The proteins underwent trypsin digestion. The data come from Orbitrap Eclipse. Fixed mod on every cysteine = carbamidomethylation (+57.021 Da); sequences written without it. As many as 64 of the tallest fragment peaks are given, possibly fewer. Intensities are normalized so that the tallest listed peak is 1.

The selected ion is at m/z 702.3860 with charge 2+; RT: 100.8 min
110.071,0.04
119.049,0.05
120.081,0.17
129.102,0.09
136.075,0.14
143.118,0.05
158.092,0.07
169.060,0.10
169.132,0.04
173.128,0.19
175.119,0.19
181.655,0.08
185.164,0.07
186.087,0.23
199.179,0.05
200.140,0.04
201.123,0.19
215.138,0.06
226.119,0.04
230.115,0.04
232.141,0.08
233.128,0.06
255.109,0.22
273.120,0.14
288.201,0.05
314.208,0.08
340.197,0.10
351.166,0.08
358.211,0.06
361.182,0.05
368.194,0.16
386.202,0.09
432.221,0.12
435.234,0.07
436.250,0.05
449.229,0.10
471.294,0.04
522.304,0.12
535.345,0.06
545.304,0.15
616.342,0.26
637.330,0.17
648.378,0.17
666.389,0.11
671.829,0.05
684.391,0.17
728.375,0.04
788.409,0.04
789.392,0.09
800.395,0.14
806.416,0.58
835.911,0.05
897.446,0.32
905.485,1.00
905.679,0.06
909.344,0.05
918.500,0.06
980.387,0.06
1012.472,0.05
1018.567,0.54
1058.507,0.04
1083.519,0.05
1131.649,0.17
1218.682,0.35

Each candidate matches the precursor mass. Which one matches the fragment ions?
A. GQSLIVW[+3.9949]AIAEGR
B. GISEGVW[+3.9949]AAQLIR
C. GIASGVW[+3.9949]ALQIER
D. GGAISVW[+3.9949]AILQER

Option: A; peptide: GQSLIVW[+3.9949]AIAEGR. b and y ions matched in the spectrum: 14 for A, 2 for B, 4 for C and 7 for D.

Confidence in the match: 90%
Fragment ions:
158.092	a2
169.060	b2-17
173.128	int SL-28
175.119	y1
186.087	b2
201.123	int SL
232.141	y2
255.109	b3-18
273.120	b3
314.208	int SLI
358.211	a4
361.182	y3
368.194	b4-18
386.202	b4
432.221	y4
545.304	y5
616.342	y6
788.409	y7-18
789.392	y7-17
806.416	y7
905.485	y8
1018.567	y9
1131.649	y10
1218.682	y11